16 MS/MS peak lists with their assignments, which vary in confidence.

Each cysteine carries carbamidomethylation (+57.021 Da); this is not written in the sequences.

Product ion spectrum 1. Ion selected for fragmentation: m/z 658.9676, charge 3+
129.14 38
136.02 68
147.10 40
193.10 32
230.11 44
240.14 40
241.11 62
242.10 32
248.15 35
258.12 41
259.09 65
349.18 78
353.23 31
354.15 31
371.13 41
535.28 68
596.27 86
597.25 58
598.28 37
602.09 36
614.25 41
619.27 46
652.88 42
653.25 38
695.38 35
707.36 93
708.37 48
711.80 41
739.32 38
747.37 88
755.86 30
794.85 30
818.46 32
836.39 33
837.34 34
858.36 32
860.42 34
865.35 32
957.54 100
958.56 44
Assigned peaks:
707.36	y7
596.27	b5-H2O
349.18	y3
535.28	y5
708.37	y7 isotope
230.11	a2
371.13	b3
258.12	b2
614.25	b5
147.10	y1
739.32	y13^2+
653.25	p-H2O^3+
248.15	y2
860.42	b7
836.39	y8
Putative peptide: QELQDVFQEEGDSVTTK plus a sodium ion in place of a proton (+21.982 Da), site not determined
How sure: high

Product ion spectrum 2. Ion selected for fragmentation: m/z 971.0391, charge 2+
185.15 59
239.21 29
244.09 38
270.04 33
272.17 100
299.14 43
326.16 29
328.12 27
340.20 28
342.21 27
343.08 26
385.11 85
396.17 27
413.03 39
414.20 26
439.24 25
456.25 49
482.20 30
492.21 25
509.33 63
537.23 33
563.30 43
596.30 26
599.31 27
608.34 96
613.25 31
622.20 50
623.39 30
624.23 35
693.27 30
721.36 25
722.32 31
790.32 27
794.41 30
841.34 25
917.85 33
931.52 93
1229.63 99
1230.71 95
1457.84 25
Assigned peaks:
1229.63	y11
608.34	y5
1230.71	y11 isotope
931.52	y8
385.11	b4
185.15	a2
456.25	a5
537.23	y4
328.12	b3
1457.84	y13
721.36	y6
Putative peptide: LVN(+0.98)GVLDPSNPILANIYK
How sure: high
Modified residues: deamidation on N3 | Precursor mass error: +0.9 ppm | Matched intensity: 41% | Stretches of unproven order: L1-N3, L6-D7, P8-N10, P11-I12, N15-K18

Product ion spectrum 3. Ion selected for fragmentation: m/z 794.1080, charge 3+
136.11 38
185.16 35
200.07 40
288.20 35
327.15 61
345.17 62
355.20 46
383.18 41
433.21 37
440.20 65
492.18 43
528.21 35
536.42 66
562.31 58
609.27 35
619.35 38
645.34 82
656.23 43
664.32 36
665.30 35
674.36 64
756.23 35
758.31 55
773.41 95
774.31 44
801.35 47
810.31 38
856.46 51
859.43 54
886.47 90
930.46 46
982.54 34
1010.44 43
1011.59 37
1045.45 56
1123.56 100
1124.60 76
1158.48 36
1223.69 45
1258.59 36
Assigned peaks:
1123.56	b11
645.34	y6
1124.60	b11 isotope
345.17	y3
327.15	y3-H2O
562.31	b11^2+
1045.45	y10
758.31	y7
859.43	y8
930.46	y9
1010.44	b10
200.07	b2
810.31	b8
664.32	b7-NH3
1158.48	y11
288.20	y2
Putative peptide: KAPDAVVESLLVLDATLGQN(+0.98)GLR
How sure: very high
Modified residues: deamidation on N20 | Precursor mass error: +0.5 ppm | Matched intensity: 44% | Stretches of unproven order: K1-A2, P3-E8, S9-L10, G18-N20, L22-R23

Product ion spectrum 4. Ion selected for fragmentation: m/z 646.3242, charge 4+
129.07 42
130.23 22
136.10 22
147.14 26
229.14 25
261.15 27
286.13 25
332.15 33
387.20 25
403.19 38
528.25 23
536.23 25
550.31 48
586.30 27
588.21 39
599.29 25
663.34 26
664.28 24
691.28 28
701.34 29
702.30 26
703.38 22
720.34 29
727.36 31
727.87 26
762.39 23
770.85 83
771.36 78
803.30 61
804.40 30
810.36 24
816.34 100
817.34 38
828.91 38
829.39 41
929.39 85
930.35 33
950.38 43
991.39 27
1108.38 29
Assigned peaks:
816.34	b8
929.39	b9
770.85	y15^2+
550.31	y5
129.07	y1-H2O
403.19	y4
817.34	b8 isotope
332.15	y3
930.35	b9 isotope
727.36	y14^2+
701.34	b7 or b15^2+
586.30	b6
261.15	y2
663.34	y6
147.14	y1
229.14	b2
286.13	b3
810.36	y7
Putative peptide: LN(+0.98)GGKDDDLLSGGASQDKFIFAANK
How sure: very high
Modified residues: deamidation on N2 | Precursor mass error: +0.7 ppm | Matched intensity: 51% | Stretches of unproven order: L1-N2, G4-D6, G12-K18

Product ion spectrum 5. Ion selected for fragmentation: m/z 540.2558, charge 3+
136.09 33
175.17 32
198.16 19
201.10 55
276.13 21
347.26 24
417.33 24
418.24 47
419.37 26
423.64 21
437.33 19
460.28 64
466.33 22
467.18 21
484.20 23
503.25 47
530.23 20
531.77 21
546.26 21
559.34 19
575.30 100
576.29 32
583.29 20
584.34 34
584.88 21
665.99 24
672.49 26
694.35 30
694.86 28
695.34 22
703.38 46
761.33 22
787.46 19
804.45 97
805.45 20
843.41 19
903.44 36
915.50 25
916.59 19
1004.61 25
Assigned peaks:
575.30	y5
804.45	y7
460.28	y4
503.25	y9^2+
703.38	y6
903.44	y8
584.34	y10^2+
136.09	Imm-Y
175.17	y1
576.29	y5 isotope
694.35	y12^2+
1004.61	y9
665.99	y11^2+
805.45	y7 isotope
787.46	y7-NH3
Putative peptide: ACGYYTVTKN(+0.98)GVER
How sure: very high
Modified residues: deamidation on N10 | Precursor mass error: -0.1 ppm | Matched intensity: 51% | Stretches of unproven order: A1-C2, G11-E13

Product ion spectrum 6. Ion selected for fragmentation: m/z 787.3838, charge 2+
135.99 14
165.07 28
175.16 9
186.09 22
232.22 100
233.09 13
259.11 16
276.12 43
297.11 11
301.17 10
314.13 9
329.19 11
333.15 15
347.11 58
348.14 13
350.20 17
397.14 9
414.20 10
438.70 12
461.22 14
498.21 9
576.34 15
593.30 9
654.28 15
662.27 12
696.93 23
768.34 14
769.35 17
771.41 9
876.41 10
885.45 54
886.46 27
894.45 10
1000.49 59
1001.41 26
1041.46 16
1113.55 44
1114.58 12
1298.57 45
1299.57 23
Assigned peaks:
232.22	y2
1000.49	y9
347.11	y3
885.45	y8
1298.57	y12
1113.55	y10
276.12	b2
886.46	y8 isotope
1001.41	y9 isotope
1299.57	y12 isotope
769.35	y7-NH3
259.11	b2-NH3
333.15	b3
576.34	y5
461.22	b4
768.34	y7-H2O
1114.58	y10 isotope
329.19	y3-H2O
771.41	b7-NH3
175.16	y1
Putative peptide: FQGQIDVPLNDN(+0.98)GR
How sure: very high
Modified residues: deamidation on N12 | Precursor mass error: -0.1 ppm | Matched intensity: 69% | Stretches of unproven order: F1-Q2, V7-L9, N10-D11

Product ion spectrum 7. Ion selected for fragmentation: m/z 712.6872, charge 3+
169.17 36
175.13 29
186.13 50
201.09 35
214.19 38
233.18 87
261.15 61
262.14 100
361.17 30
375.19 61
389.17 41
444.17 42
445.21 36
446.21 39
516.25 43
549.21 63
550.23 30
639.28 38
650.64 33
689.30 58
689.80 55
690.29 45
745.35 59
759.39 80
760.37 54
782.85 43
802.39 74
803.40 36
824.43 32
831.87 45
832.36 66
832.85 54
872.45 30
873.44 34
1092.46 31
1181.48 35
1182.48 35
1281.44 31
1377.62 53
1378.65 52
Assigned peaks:
262.14	y2
233.18	a2
759.39	b7
802.39	y8
832.36	y16^2+
549.21	y5
261.15	b2
375.19	b3
745.35	y7
689.30	y13^2+
1377.62	y13
1378.65	y13 isotope
782.85	y15^2+
803.40	y8 isotope
1181.48	y11
873.44	b17^2+
1092.46	b10
550.23	y5 isotope
Putative peptide: IFNVVGEPVDELGPVGTEDK and a sodium ion in place of a proton (+21.982 Da), position not fixed by the fragments
How sure: high

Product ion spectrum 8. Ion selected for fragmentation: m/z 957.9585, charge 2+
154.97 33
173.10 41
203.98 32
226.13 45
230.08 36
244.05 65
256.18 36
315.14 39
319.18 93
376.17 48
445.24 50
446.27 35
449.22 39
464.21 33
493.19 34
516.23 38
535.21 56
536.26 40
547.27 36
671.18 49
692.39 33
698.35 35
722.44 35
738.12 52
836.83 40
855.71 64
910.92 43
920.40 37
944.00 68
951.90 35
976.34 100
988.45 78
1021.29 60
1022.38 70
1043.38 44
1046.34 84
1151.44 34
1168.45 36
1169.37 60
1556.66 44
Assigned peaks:
319.18	y3
244.05	b3
1021.29	y10
535.21	y5
226.13	b3-H2O
173.10	b2
836.83	y15^2+
920.40	y9
1168.45	y11
154.97	b2-H2O
203.98	y2
Putative peptide: ATAQDFLFTGNTLSEN(+0.98)GK
How sure: high
Modified residues: deamidation on N16 | Precursor mass error: +0.9 ppm | Matched intensity: 28% | Stretches of unproven order: A1-T2, Q4-L7, G10-L13, S14-E15, G17-K18

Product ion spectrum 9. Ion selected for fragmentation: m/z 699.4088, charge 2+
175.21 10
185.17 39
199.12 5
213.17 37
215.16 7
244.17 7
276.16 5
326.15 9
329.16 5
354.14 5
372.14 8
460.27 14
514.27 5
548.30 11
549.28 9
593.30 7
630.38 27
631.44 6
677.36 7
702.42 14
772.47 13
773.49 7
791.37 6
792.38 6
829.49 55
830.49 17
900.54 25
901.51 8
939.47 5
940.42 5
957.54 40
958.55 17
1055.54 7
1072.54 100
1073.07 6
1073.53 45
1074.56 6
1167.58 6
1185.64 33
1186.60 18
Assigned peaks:
1072.54	y12
829.49	y9
957.54	y11
185.17	a2
213.17	b2
1185.64	y13
630.38	y6
900.54	y10
1186.60	y13 isotope
958.55	y11 isotope
830.49	y9 isotope
460.27	y4
772.47	y8
175.21	y1
326.15	b3
901.51	y10 isotope
372.14	y3-NH3
593.30	y13^2+
773.49	y8 isotope
1055.54	y12-NH3
631.44	y6 isotope
1167.58	y13-H2O
940.42	y11-NH3
939.47	y11-H2O
276.16	y2
Putative peptide: IVIN(+0.98)GAGAAGIAITR
How sure: high
Modified residues: deamidation on N4 | Precursor mass error: -0.5 ppm | Matched intensity: 78% | Stretches of unproven order: I1-V2, G10-I11, A12-I13

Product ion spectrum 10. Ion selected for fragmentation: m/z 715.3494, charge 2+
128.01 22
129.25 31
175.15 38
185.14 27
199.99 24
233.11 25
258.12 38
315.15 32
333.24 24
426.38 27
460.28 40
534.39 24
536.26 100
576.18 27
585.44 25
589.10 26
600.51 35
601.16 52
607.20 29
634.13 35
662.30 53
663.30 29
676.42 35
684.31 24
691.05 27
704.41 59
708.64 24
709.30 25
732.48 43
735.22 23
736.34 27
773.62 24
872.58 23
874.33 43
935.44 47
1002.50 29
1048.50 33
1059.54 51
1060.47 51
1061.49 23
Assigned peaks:
1059.54	y10
874.33	y8
460.28	y4
175.15	y1
258.12	b3
1002.50	y9
684.31	y6-H2O
Putative peptide: AADLGQGDELEGVR
How sure: high
Modified residues: none | Precursor mass error: -0.2 ppm | Matched intensity: 19% | Stretches of unproven order: A1-D3, G7-L10, E11-V13

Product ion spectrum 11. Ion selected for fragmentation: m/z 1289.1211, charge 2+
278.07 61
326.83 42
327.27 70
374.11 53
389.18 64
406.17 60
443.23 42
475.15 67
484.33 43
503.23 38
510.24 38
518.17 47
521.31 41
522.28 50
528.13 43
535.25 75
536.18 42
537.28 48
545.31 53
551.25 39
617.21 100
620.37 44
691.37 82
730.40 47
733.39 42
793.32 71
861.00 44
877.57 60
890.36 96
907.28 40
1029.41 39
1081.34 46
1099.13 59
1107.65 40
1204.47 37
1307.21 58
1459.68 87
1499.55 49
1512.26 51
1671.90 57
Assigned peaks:
890.36	b7-NH3
691.37	y7
535.25	b4
389.18	b3-NH3
278.07	b2
406.17	b3
877.57	y9
374.11	y4
1499.55	y15
518.17	b4-NH3
620.37	y6
521.31	y5
907.28	b7
1107.65	y11
503.23	y5-H2O
Putative peptide: NYKEPFQAVSSSMTEDAAVFGGLK at M+1
How sure: high
Modified residues: none | Matched intensity: 39% | Stretches of unproven order: N1-Y2, P5-Q7, A8-V9, S10-M13, T14-E15, D16-A17, G21-K24

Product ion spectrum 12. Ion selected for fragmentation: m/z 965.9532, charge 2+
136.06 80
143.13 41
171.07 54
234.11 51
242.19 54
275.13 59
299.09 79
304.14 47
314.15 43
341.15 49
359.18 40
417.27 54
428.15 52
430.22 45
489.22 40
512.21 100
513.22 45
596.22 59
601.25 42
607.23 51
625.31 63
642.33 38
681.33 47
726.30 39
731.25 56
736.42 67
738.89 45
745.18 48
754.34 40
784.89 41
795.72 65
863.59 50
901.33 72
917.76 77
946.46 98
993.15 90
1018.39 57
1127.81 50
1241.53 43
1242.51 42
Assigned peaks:
512.21	y4
136.06	Imm-Y
299.09	b3
901.33	y7
625.31	y5 or b5
171.07	b2
234.11	y2
607.23	b5-H2O
513.22	y4 isotope
143.13	a2
754.34	y6
726.30	b6
Putative peptide: GLQYYTGM(+15.99)VFEIYDSK at M+1
How sure: very high
Modified residues: oxidation on M8 | Matched intensity: 32% | Stretches of unproven order: G1-L2, Y4-T6, G7-V9, E11-I12, Y13-D14, S15-K16

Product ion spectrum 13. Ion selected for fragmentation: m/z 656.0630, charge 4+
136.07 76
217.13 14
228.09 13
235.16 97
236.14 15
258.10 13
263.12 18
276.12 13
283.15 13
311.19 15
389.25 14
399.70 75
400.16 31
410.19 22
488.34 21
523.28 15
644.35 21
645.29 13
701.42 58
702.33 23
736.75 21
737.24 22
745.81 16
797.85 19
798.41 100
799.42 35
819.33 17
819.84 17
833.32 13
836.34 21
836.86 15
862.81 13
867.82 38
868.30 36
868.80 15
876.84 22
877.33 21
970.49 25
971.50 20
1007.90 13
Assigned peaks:
798.41	y8
235.16	a2
136.07	Imm-Y
399.70	y8^2+
701.42	y7
867.82	b17-H2O^2+
799.42	y8 isotope
702.33	y7 isotope
876.84	b17^2+
836.34	y17^2+
488.34	y4
644.35	y6
797.85	b15^2+
263.12	b2
819.33	b8-H2O
389.25	y3
833.32	b16^2+
1007.90	y21^2+
276.12	y2
258.10	y2-H2O
Putative peptide: YVTDEGATLSVDTFGASAPGGVVLEK and a calcium ion in place of two protons (+37.947 Da), position not fixed by the fragments
How sure: low

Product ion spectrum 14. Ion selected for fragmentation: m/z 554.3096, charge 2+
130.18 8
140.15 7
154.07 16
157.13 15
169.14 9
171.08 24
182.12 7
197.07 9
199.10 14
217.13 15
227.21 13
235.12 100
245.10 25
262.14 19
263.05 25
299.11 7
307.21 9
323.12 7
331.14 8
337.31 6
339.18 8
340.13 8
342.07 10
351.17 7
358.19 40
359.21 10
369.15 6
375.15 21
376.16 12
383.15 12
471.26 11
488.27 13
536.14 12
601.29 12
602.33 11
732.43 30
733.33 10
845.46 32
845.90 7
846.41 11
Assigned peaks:
235.12	a2
358.19	b3-H2O or y3-NH3
845.46	y7
732.43	y6
245.10	y2-NH3 or b2-H2O
263.05	b2
375.15	y3
262.14	y2
488.27	y4
601.29	y5
376.16	b3
471.26	y4-NH3
Putative peptide: N(+0.98)FLMLLIDK
How sure: very high
Modified residues: deamidation on N1 | Precursor mass error: +0.1 ppm | Matched intensity: 54% | Stretches of unproven order: N1-F2, D8-K9

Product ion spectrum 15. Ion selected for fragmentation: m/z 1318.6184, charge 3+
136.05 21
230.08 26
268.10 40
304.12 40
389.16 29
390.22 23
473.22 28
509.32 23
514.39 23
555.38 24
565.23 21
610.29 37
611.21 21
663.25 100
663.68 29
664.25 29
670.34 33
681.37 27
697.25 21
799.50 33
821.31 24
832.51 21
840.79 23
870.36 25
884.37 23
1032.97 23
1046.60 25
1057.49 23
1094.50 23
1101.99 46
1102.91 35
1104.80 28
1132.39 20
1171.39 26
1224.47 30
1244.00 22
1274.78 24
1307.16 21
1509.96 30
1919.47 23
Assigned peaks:
663.25	y5
1101.99	y20^2+
304.12	y2
610.29	b6
799.50	y22-H2O^3+
681.37	b7
230.08	b2
136.05	Imm-Y
Putative peptide: NDPVALACLDYGYSVIPGQSGKDENGNLLNDPFDER at M+1
How sure: low

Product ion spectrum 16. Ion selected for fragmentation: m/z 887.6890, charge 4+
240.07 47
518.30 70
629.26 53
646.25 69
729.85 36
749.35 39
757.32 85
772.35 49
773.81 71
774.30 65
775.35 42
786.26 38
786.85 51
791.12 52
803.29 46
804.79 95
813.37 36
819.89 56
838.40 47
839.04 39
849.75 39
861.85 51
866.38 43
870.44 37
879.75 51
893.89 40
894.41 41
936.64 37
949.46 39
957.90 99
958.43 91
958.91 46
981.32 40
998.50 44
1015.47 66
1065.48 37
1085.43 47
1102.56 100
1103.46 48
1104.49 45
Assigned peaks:
1102.56	y9
957.90	b16^2+
518.30	y4
646.25	y5
1015.47	y8
774.30	y6
1103.46	y9 isotope
240.07	b2-H2O
775.35	y6 isotope
894.41	b15^2+
1065.48	b18^2+
729.85	b12^2+
Putative peptide: EKLENTQSQRDEISQQLTSTQSQLQQNQEK at M+1
How sure: high
Modified residues: none | Matched intensity: 34% | Stretches of unproven order: E1-E12, I13-Q15, L17-T18, S19-Q21, Q23-L24, N27-K30

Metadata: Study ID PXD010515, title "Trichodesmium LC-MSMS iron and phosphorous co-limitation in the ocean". Source species: Trichodesmium erythraeum IMS101. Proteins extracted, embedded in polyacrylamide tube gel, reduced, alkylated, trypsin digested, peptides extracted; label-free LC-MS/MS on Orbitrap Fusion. Proteins were subjected to digestion with trypsin. Spectra were acquired on Orbitrap Fusion. MS2 resolution: low (0.5 m/z tolerance).